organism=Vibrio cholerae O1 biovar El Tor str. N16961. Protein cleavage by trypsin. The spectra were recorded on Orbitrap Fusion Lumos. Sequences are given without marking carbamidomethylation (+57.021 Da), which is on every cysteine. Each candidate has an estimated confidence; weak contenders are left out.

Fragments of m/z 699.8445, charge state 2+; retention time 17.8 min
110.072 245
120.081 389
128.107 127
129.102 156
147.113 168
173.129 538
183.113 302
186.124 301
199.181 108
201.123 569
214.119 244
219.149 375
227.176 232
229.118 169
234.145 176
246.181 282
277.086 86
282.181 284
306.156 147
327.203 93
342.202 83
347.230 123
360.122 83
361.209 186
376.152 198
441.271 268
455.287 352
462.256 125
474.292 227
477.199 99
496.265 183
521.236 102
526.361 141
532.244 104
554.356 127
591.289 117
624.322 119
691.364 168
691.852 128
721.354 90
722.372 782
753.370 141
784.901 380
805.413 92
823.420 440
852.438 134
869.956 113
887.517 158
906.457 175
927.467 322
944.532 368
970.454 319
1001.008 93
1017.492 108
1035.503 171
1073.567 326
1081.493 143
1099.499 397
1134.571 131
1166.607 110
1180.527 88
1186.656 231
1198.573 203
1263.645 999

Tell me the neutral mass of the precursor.
1397.674 Da, i.e. (m/z − 1.00728) × 2.

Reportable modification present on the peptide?
Yes. Present: oxidation on M5.

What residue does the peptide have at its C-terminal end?
K, that is, lysine.

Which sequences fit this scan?
VTVEM(ox)TPYDLSK [0.99]

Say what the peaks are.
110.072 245 ?
120.081 389 ?
128.107 127 ?
129.102 156 y1-18
147.113 168 y1
173.129 538 a2
183.113 302 b2-18
186.124 301 ?
199.181 108 ?
201.123 569 b2
214.119 244 ?
219.149 375 ?
227.176 232 ?
229.118 169 ?
234.145 176 y2
246.181 282 ?
277.086 86 ?
282.181 284 b3-18
306.156 147 ?
327.203 93 ?
342.202 83 ?
347.230 123 y3
360.122 83 ?
361.209 186 ?
376.152 198 VEM(ox) internal
441.271 268 ?
455.287 352 ?
462.256 125 y4
474.292 227 ?
477.199 99 TVEM(ox) internal
496.265 183 ?
521.236 102 ?
526.361 141 ?
532.244 104 ?
554.356 127 ?
591.289 117 ?
624.322 119 ?
691.364 168 ?
691.852 128 ?
721.354 90 ?
722.372 782 y6
753.370 141 ?
784.901 380 ?
805.413 92 y7-18
823.420 440 y7
852.438 134 ?
869.956 113 ?
887.517 158 ?
906.457 175 y8-64
927.467 322 ?
944.532 368 ?
970.454 319 y8
1001.008 93 ?
1017.492 108 ?
1035.503 171 y9-64
1073.567 326 ?
1081.493 143 y9-18
1099.499 397 y9
1134.571 131 y10-64
1166.607 110 ?
1180.527 88 ?
1186.656 231 ?
1198.573 203 y10
1263.645 999 ?
Another precursor seems to contribute: VFDGLPAHPTNVVEQPHSR (3+, m/z 700.69): 496.265 y4 | 624.322 y5 | 753.370 y6 | 852.438 y7 | 1263.645 y11